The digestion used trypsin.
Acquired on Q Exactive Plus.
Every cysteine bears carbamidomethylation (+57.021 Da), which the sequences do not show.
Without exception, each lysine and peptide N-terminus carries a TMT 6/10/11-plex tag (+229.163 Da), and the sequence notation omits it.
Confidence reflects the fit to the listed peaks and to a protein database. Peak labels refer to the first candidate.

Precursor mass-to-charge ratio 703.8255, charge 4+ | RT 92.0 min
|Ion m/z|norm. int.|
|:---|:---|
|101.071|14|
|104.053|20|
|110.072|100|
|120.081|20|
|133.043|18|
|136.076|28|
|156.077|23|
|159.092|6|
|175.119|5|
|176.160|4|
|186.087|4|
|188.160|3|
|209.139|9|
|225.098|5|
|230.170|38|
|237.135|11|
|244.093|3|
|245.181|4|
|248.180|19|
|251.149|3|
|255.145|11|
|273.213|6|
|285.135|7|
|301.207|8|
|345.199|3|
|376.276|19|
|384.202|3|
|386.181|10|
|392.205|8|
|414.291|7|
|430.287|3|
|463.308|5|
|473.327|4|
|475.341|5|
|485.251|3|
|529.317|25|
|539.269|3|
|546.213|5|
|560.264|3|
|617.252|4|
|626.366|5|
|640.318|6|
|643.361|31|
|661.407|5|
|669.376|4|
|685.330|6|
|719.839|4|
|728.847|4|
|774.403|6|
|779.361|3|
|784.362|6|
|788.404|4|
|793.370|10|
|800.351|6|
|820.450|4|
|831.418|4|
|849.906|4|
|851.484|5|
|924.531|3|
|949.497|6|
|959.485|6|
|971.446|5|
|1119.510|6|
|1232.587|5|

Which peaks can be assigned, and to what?
101.071 immonium Q; 104.053 immonium M; 110.072 immonium H; 120.081 immonium F; 133.043 immonium C(cam); 156.077 y1; 186.087 int. GQ; 225.098 int. HS; 230.170 cleaved tag; 237.135 y2-H2O; 244.093 int. QD; 251.149 int. LH; 255.145 y2; 273.213 a1; 285.135 int. FH; 301.207 b1; 384.202 int. FHV; 386.181 int. TFH; 392.205 y3; 414.291 b2; 485.251 int. TFHV; 529.317 b3; 539.269 y4; 546.213 int. CTFH; 640.318 y5; 643.361 b4; 685.330 b10++; 719.839 b11-H2O++; 728.847 b11++; 774.403 b5; 784.362 b12-H2O++; 793.370 b12++; 800.351 y6; 831.418 b6; 849.906 b13++; 959.485 b7; 971.446 b15++; 1119.510 b8; 1232.587 b9

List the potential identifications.
ALDNMGQCLHSELQDACTFHVH
Confidence: 99%
Alternative assignments: none